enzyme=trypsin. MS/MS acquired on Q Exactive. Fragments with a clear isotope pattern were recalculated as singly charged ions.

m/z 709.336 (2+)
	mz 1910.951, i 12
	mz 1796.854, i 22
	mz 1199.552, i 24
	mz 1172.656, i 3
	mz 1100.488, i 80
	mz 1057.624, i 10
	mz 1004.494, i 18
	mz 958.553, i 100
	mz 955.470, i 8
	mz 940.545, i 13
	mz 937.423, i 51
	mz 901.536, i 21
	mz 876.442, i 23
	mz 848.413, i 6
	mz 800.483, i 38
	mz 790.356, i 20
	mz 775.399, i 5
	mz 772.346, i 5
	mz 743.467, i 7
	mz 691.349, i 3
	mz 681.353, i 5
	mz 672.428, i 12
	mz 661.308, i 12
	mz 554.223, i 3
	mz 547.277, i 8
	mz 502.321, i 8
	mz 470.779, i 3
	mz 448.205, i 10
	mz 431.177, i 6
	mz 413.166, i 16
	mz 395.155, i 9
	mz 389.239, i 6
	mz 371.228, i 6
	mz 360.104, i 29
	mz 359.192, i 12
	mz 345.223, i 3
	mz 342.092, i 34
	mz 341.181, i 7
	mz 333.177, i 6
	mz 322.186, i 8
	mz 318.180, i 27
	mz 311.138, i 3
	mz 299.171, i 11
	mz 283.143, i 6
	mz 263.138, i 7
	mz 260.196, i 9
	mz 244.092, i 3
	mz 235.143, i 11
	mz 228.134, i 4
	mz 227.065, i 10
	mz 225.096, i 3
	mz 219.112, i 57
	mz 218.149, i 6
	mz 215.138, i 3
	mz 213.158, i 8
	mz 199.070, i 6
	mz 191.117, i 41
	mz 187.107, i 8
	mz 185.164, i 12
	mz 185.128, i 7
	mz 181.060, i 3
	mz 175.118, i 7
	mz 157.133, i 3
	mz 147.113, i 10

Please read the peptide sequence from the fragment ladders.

Given a precursor m/z of 709.336 and a charge of 2+, the neutral mass equals 1416.657 Da.

In the y series, reading runs from the C-terminus and begins at water plus a proton (19.018):
y1 147.113: +128.095 = K
y2 218.149: +71.036 = A
y3 333.177: +115.028 = D
y4 448.205: +115.028 = D
y6 661.308: +213.103 = possibly G + R, or N + V
y7 790.356: +129.048 = E
y8 937.423: +147.067 = F
y9 1100.488: +163.065 = Y
y10 1199.552: +99.064 = V
Mass difference, last y ion to MH+: 218.11 = possibly A + F

The b ladder begins at 1.007 (a proton) and is read from the N-terminus:
b2 219.112: +218.105 = possibly A + F
b3 318.180: +99.068 = V

What the steps support is <218.105>VYFE<213.103>DDAK; they leave the rest open.

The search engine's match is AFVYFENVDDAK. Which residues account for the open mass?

Gap 218.105 -> AF (218.106)
Gap 213.103 -> NV (213.111)
The peptide's calculated mass is 1416.656 Da.

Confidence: near certain, 99%
Fragment assignments: {"y1": 147.113, "a2": 191.117, "y2": 218.149, "b2": 219.112, "b3": 318.180, "y3": 333.177, "y4-NH3": 431.177, "y4": 448.205, "internal YFEN": 554.223, "y6": 661.308, "y7-H2O": 772.346, "y7": 790.356, "y8": 937.423, "y9": 1100.488, "y10": 1199.552}